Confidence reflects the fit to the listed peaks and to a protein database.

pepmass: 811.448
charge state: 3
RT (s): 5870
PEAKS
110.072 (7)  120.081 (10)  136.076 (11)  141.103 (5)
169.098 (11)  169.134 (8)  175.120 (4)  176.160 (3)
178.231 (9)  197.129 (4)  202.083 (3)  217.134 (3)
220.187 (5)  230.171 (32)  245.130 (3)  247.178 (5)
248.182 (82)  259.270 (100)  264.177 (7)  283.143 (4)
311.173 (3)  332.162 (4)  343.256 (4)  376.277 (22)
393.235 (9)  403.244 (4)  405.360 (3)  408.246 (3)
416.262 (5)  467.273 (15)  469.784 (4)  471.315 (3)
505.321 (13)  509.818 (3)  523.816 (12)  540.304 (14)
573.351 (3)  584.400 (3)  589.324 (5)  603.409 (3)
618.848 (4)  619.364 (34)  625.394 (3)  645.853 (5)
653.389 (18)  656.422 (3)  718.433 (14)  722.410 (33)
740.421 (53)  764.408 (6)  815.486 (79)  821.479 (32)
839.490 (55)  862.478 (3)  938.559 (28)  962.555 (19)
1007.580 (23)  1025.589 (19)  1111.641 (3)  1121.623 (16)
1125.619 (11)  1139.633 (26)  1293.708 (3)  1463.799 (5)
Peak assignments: 376.277 y1 +K(+229.16), 505.321 y2 +E, 619.364 y3 +N, 718.433 y4 +V, 815.486 y5 +P, 408.246 y5 2+, 962.555 y6 +F, 1125.619 y7 +Y, 1293.708 y9 +PA, 393.235 b1 +(+229.16)-Y, 540.304 b2 +F, 653.389 b3 +L, 740.421 b4 +S, 839.490 b5 +V, 938.559 b6 +V, 1025.589 b7 +S, 1139.633 b8 +N, 722.410 b4-H2O, 821.479 b5-H2O, 1007.580 b7-H2O, 1121.623 b8-H2O, 625.394 a3, 1111.641 a8, 141.103 internal PA-CO, 169.098 internal PA, 169.134 internal PV-CO, 197.129 internal PV, 202.083 internal SN, 217.134 internal FP-CO, 245.130 internal FP, 283.143 internal NPA, 311.173 internal PVN, 332.162 internal PAY, 120.081 imm(F), 136.076 imm(Y), 230.171 tag ion
Peptide candidates:
1) (+229.16)-YFLSVVSNPAYFPVNEK(+229.16): secure
Modifications: a TMT 6/10/11-plex tag on the N-terminus and a TMT 6/10/11-plex tag on K17
Matched intensity: 67%
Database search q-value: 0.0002
Organism: Bacillus subtilis
Neutral mass: 2431.322 Da
Stretches of unproven order: P9-A10

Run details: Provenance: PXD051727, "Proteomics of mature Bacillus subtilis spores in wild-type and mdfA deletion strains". The sample originates from Bacillus subtilis PY79. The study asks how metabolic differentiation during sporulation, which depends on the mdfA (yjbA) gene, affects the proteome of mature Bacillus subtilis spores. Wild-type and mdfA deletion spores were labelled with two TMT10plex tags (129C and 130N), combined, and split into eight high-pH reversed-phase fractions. Sample conditions: strain: PY79; material: mature spores; extract: high pH reversed-phase peptide fraction; fraction: 8. The proteins were cleaved with trypsin. Measurements were performed with Orbitrap Fusion as the instrument.